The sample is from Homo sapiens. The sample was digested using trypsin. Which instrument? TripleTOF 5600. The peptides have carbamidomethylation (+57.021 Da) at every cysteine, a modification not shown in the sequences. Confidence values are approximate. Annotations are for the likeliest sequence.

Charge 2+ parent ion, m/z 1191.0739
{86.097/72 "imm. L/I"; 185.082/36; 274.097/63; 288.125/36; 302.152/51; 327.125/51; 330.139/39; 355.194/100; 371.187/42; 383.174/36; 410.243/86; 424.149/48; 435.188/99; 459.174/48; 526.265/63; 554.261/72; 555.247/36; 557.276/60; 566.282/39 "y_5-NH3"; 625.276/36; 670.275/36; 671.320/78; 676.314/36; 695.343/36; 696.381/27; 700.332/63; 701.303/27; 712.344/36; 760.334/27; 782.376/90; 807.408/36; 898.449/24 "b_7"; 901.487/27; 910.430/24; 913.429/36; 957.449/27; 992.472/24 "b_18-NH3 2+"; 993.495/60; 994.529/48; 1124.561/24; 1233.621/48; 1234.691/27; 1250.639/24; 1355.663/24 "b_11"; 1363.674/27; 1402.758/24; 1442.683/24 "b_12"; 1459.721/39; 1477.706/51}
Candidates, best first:
1. ELYLQHNQLTDSGLDATTFSK (60%)
2. VYLENGQTKSFRFDCSTSIK picked at isotope +1 (10%)
Precursor neutral mass: 2380.133 Da